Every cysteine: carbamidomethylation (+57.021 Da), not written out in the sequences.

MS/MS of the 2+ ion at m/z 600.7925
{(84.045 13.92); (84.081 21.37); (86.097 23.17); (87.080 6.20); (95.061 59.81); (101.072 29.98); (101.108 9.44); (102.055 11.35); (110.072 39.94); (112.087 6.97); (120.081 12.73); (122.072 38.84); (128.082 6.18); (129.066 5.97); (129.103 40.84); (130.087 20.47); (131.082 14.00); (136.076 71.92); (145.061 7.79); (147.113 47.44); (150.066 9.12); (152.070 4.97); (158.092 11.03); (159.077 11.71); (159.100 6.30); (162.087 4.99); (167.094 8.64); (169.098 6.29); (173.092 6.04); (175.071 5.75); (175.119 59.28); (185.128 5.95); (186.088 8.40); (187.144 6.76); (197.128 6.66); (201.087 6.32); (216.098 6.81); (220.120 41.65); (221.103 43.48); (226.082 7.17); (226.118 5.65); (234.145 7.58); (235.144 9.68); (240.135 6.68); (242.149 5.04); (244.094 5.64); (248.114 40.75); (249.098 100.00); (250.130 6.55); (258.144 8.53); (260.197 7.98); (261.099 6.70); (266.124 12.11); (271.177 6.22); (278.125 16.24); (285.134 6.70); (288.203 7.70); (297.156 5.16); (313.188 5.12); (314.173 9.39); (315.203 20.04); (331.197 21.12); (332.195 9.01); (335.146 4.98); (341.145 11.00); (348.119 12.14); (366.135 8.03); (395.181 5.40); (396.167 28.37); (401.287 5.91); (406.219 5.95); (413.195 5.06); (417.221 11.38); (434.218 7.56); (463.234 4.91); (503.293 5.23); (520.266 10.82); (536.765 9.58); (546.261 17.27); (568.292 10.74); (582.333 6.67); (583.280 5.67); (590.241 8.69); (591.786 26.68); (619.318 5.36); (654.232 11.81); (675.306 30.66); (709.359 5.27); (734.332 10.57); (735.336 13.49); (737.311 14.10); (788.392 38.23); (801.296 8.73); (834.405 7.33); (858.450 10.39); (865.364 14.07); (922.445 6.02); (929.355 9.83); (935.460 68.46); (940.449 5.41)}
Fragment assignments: 84.045 imm E-H2O, 86.097 imm L/I, 101.072 a1, 102.055 imm E, 110.072 imm H, 112.087 imm R-NH3, 120.081 imm F, 158.092 y1-NH3, 175.119 y1, 248.114 b2-H2O, 249.098 b2-NH3, 266.124 b2, 395.181 b3-H2O, 396.167 b3-NH3, 413.195 b3, 417.221 y3, 536.765 y8++, 546.261 y4, 591.786 parent-H2O++, 675.306 y5, 788.392 y6, 935.460 y7
Proposed peptide: QHFLEENQR
Match confidence: firm
Other candidates: none
Theoretical neutral mass: 1199.5683 Da
Share of listed intensity explained: 39%
Bond coverage: 7 of 8
From protein: Transmembrane protein (CELE_T23G11.1, Q9XVI1)
Location: 145-153
Protein's organism: Caenorhabditis elegans
Precursor neutral mass: 1199.570 Da

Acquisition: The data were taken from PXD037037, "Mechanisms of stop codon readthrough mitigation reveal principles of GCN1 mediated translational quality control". The study's record names Caenorhabditis elegans and Homo sapiens. Protease for the digest: trypsin. Fragmentation: HCD; instrument: Q Exactive HF.